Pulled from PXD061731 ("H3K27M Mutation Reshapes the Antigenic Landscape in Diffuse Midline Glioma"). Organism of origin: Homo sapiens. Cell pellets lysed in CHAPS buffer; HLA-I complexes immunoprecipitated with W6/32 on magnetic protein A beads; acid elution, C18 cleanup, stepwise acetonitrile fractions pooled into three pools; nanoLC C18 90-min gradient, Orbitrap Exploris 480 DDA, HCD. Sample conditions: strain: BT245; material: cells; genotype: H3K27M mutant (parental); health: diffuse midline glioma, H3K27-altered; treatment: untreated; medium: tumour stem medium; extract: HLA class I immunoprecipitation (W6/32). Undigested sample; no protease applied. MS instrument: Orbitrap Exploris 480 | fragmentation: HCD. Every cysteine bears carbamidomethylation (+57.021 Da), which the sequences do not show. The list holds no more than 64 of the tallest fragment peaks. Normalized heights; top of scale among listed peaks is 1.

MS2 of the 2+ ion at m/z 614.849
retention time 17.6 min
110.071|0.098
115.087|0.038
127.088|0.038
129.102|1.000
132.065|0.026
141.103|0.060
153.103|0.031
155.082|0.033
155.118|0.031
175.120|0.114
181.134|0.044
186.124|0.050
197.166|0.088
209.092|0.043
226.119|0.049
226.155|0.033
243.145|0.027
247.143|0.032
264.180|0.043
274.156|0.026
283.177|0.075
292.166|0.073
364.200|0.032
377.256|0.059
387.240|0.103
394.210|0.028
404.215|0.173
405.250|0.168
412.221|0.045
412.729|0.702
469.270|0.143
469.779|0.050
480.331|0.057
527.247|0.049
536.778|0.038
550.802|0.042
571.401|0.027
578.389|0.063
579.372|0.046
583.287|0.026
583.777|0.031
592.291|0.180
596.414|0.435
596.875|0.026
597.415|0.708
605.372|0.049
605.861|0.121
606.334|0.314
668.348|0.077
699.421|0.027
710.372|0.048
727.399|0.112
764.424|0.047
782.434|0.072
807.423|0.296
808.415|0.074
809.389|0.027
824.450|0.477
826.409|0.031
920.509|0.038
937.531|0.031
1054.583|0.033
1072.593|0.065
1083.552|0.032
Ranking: {"KYIPPGQRNR": 0.99}
Molecular formula: C54H89N19O14 | Theoretical neutral mass: 1227.6836 Da | Cleavages seen: 5 of 9 | From protein: Ataxin-2 (ATXN2, Q99700) | Neutral mass: 1227.683 Da | Order not shown by the fragments: P5-N9
What each peak is: 175.120 = y1 +R | 727.399 = y6 | 364.200 = y6^2 | 824.450 = y7 +P | 412.729 = y7^2 | 937.531 = y8 +I | 469.270 = y8^2 | 550.802 = y9^2 +Y | 292.166 = b2 +KY | 405.250 = b3 +I | 1054.583 = b9 | 710.372 = y6-NH3 | 807.423 = y7-NH3 | 404.215 = y7-NH3^2 | 920.509 = y8-NH3 | 274.156 = b2-H2O | 387.240 = b3-H2O | 377.256 = a3 | 606.334 = precursor-NH3^2 | 127.088 = PG-CO internal | 155.082 = PG internal